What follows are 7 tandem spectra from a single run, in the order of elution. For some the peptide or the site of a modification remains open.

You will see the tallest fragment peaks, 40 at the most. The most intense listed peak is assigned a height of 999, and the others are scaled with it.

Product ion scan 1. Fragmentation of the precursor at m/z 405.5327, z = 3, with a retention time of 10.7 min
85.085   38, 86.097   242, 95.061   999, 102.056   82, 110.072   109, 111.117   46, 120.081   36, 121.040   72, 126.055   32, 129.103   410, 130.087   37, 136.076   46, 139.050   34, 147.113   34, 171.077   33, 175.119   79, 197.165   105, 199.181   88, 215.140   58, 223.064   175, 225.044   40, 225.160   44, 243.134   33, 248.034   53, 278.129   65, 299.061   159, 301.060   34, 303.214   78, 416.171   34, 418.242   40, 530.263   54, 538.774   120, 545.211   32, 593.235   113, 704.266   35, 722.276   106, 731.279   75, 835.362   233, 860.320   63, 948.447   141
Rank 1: KLLEEC[+45.9877]SLYA - 0.40
Fragment matches: y6 at 731.279, y7 at 860.320, b2-17 at 225.160, Imm-L/I at 86.097, Imm-E at 102.056, Imm-Y at 136.076

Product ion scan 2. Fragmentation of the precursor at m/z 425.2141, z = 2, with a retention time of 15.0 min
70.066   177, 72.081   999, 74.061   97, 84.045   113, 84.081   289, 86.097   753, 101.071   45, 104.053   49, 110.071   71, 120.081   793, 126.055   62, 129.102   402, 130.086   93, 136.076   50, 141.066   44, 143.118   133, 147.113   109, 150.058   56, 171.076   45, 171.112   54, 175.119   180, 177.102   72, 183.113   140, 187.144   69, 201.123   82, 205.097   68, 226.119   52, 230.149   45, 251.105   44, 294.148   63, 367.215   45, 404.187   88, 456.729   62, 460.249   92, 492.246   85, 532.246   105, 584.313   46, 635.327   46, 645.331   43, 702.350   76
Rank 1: FGLQNDR - 0.85
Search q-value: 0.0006; Protein: Larval serum protein 1 alpha chain (Lsp1alpha, P11995); Termini: one end was not made by the enzyme
Fragment matches: y1 at 175.119, y3 at 404.187, y4 at 532.246, y5 at 645.331, y6 at 702.350, b2 at 205.097, a2 at 177.102, Imm-Q-17 at 84.045, Imm-L/I at 86.097, Imm-Q at 101.071, Imm-F at 120.081

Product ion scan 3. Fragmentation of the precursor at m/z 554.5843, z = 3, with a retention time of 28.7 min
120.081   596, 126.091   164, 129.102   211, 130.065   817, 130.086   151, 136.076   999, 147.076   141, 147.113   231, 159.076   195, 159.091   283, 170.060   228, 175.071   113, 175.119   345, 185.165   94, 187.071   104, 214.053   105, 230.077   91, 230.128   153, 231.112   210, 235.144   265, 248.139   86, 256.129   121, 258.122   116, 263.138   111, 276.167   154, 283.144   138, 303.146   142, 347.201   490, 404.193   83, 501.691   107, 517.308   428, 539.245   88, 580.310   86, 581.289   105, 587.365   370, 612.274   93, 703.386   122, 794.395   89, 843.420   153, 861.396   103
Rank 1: QFYFDKEHYTHF - 0.60
Fragment matches: y2 at 303.146, y3 at 404.193, y9^2 at 612.274, b2-18 at 258.122, b8-18^2 at 539.245, a2 at 248.139, Imm-F at 120.081, Imm-Y at 136.076

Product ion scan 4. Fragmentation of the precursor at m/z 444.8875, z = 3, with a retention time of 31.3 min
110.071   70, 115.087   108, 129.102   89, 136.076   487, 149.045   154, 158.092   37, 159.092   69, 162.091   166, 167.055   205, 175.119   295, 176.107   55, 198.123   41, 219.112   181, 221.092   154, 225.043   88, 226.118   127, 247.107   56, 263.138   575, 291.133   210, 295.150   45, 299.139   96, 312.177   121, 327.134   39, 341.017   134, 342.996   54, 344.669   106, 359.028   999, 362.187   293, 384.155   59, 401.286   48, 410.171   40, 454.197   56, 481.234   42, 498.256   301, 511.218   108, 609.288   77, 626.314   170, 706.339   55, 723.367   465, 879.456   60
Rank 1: [Delta:H(2)C(2)]-TYYGVPQWHR - 0.85
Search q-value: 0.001; Protein: Larval serum protein 2 (Lsp2, Q24388)
Fragment matches: y1 at 175.119, y2 at 312.177, y3 at 498.256, y4 at 626.314, y5 at 723.367, y5^2 at 362.187, y7 at 879.456, b2 at 291.133, b3 at 454.197, b4 at 511.218, y1-17 at 158.092, y2-17 at 295.150, y3-17 at 481.234, y4-17 at 609.288, y5-17 at 706.339, a2 at 263.138, int(PQ-28) at 198.123, int(YG) at 221.092, int(PQ) at 226.118, int(YY-28) at 299.139, int(YY) at 327.134, int(YYG) at 384.155, Imm-H at 110.071, Imm-Y at 136.076, Imm-W at 159.092

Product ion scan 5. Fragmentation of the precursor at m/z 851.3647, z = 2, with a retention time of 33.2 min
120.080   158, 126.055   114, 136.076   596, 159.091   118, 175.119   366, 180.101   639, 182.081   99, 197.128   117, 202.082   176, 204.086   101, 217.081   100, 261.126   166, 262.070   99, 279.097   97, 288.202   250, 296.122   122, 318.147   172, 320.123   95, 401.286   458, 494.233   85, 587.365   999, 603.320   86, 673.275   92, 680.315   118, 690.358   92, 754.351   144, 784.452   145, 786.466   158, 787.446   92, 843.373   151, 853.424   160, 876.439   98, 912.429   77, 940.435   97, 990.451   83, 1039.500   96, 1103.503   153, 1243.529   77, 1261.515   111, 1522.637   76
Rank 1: LM[Oxidation]GLGEHWYSESNY - 0.99
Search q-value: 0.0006; Protein: Larval serum protein 1 alpha chain (Lsp1alpha, P11995); Termini: one end was not made by the enzyme
Fragment matches: y1 at 182.081, y2 at 296.122, b2 at 261.126, b3 at 318.147, b7 at 754.351, b8 at 940.435, b9 at 1103.503, y2-17 at 279.097, b2-64 at 197.128, b7-64 at 690.358, b8-64 at 876.439, b9-64 at 1039.500, Imm-Y at 136.076, Imm-W at 159.091

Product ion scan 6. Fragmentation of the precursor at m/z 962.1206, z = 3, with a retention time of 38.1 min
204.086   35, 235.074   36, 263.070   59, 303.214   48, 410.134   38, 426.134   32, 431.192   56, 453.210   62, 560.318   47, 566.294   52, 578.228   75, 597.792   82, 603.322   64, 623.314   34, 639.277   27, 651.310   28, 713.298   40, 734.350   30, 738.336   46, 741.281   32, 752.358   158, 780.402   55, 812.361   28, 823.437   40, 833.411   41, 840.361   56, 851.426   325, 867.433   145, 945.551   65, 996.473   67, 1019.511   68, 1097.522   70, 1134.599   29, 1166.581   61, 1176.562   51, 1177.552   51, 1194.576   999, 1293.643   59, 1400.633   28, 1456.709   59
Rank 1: LSHDLGEVPAFN[Deamidated]M[Oxidation]YVPTESGYASNLR - 0.95
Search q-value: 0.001; Protein: Larval serum protein 2 (Lsp2, Q24388)
Fragment matches: y5 at 560.318, y7 at 780.402, y8 at 867.433, y9 at 996.473, y10 at 1097.522, y11 at 1194.576, y11^2 at 597.792, y12 at 1293.643, y13 at 1456.709, b4 at 453.210, b5 at 566.294, b6 at 623.314, b7 at 752.358, b8 at 851.426, b10 at 1019.511, b11 at 1166.581, y11-18 at 1176.562, y11-17 at 1177.552, b7-18 at 734.350, b8-18 at 833.411, a8 at 823.437, int(N[Deamidated]M[Oxidation]-28) at 235.074, int(N[Deamidated]M[Oxidation]) at 263.070, int(N[Deamidated]M[Oxidation]Y) at 426.134, int(PAFN[Deamidated]) at 431.192, int(PAFN[Deamidated]M[Oxidation]) at 578.228

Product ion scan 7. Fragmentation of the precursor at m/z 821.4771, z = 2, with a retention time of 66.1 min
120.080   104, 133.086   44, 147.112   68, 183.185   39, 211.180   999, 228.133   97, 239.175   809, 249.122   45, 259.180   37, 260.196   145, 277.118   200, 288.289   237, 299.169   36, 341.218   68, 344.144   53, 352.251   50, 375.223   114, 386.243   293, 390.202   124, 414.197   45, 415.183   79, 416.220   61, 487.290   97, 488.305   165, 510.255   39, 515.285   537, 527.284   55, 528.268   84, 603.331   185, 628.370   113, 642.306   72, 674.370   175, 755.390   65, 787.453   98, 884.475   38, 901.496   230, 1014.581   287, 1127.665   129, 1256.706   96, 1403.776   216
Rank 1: [Delta:H(2)C(2)]-VLFEILNLADLDIK - 0.85
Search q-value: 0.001; Protein: Apolipophorins (apolpp, Q9V496)
Fragment matches: y1 at 147.112, y2 at 260.196, y3 at 375.223, y4 at 488.305, y5 at 603.331, y6 at 674.370, y7 at 787.453, y8 at 901.496, y9 at 1014.581, y10 at 1127.665, y11 at 1256.706, y12 at 1403.776, b2 at 239.175, b3 at 386.243, b4 at 515.285, b5 at 628.370, y8-17 at 884.475, a2 at 211.180, a4 at 487.290, int(LN) at 228.133, int(FE-28) at 249.122, int(FE) at 277.118, int(NLA) at 299.169, int(ILN) at 341.218, int(DLD) at 344.144, int(LFE) at 390.202, int(NLAD) at 414.197, int(ADLD) at 415.183, Imm-F at 120.080

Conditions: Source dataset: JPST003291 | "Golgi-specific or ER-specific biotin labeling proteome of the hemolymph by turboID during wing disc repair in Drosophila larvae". Organism of origin: Drosophila melanogaster. Sample conditions: material: larval hemolymph; genotype: fat body Mgat2-V5-TurboID (Golgi-targeted); treatment: wing disc ablation. Enzyme used for proteolysis: trypsin. Data were collected with HCD fragmentation on Q Exactive.